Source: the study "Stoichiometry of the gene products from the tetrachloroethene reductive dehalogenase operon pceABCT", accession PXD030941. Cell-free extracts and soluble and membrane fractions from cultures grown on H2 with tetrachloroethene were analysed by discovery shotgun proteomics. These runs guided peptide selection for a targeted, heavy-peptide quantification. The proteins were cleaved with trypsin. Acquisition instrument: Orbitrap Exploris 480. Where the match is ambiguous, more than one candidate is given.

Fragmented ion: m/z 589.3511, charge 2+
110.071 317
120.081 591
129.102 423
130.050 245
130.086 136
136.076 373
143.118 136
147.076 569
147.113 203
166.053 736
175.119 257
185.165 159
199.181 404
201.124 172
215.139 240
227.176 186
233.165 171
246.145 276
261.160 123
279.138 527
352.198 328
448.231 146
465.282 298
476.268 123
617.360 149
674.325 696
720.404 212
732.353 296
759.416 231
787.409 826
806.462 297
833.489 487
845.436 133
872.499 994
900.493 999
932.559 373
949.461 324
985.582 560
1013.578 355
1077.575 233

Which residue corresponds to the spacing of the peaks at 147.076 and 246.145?
The residue mass of valine (V) is 99.068, which matches the gap of 99.069.

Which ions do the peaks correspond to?
y1 +Q = 147.076; y2 +V = 246.145; b2 +IT = 215.139; b3 +H = 352.198; b4 +L = 465.282; b7 +PTG = 720.404; b8 +I = 833.489; b9 +V = 932.559; y1-NH3 = 130.050; imm H = 110.071

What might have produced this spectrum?
#1 ITHLPTGIVVQ - high, 99%

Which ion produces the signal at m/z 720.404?
The signal at m/z 720.404 is annotated b7: the first 7 residues (ITHLPTG), charge 1+.